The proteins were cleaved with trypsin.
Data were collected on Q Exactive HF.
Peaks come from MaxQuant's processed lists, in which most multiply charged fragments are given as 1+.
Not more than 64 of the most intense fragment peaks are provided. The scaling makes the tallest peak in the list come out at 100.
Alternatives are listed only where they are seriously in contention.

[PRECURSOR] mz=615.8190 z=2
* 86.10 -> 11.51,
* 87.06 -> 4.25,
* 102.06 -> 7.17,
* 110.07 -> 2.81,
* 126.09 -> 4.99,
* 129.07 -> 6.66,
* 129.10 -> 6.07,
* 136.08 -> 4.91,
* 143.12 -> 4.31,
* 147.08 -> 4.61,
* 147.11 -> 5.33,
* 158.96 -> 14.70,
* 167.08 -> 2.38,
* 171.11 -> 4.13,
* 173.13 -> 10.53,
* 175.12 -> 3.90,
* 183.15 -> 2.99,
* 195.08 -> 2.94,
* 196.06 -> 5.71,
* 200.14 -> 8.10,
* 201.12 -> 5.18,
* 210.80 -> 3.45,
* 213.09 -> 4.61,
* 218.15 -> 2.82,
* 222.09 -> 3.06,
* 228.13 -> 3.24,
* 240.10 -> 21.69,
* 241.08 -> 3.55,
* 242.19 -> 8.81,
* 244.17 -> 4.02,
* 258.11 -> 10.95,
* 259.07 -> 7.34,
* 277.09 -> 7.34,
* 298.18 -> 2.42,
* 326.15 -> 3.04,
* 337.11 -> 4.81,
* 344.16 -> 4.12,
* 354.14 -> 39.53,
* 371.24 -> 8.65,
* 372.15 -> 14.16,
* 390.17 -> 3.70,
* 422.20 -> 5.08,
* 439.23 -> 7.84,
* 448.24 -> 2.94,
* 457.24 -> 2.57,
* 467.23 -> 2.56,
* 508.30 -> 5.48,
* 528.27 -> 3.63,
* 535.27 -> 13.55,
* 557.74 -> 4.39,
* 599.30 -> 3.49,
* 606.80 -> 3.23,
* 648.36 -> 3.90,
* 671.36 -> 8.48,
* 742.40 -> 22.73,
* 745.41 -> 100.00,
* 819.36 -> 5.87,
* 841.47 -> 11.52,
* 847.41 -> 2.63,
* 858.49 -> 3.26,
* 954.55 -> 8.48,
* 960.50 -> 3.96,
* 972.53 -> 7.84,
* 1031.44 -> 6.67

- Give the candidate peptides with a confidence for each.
  EM(ox)LVAYHPVR
Probability: 0.98

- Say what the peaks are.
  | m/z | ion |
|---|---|
| 175.12 | y1 |
| 371.24 | y3 |
| 508.30 | y4 |
| 671.36 | y5 |
| 742.40 | y6 |
| 841.47 | y7 |
| 954.55 | y8 |
| 277.09 | b2 |
| 390.17 | b3 |
| 213.09 | b2-CH4SO |
| 259.07 | b2-H2O |
| 102.06 | a1 |
| 86.10 | imm(L/I) |
| 110.07 | imm(H) |
| 136.08 | imm(Y) |
Likely interfering peptide: EQNIPISTEAK, 2+, precursor 615.32. Ions: y1 147.11, y2 218.15, b2 258.11, b3 372.15, y4 448.24, y5 535.27, y6 648.36, y7 745.41, y8 858.49, y9 972.53